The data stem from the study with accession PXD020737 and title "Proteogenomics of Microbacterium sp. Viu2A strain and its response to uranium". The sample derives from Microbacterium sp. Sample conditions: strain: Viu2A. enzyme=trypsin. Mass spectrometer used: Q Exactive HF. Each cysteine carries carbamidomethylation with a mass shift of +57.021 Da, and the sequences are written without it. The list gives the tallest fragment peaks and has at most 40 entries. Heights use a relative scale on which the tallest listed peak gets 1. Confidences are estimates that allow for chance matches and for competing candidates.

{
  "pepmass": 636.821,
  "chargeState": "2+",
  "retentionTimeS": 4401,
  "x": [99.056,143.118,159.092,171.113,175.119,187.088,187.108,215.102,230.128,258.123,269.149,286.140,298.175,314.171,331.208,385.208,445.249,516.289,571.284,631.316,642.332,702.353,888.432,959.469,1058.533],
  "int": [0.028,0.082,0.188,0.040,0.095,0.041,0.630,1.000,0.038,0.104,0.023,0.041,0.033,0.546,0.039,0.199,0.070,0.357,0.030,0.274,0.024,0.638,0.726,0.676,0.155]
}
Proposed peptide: DVVAWADANGVR (confidence 99%)
Modified residues: none
Formula: C55H85N17O18
Monoisotopic mass: 1271.6258 Da
Bond coverage: 9 of 11
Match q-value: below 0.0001
Precursor neutral mass: 1271.627 Da
What each peak is:
m/z 143.12: internal-VA-CO
m/z 159.09: W immonium
m/z 171.11: internal-VA
m/z 175.12: y(1)
m/z 187.11: a(2)
m/z 215.10: b(2)
m/z 230.13: internal-AW-CO
m/z 258.12: internal-AW
m/z 314.17: b(3)
m/z 331.21: y(3)
m/z 385.21: b(4)
m/z 445.25: y(4)
m/z 516.29: y(5)
m/z 571.28: b(5)
m/z 631.32: y(6)
m/z 702.35: y(7)
m/z 888.43: y(8)
m/z 959.47: y(9)
m/z 1058.53: y(10)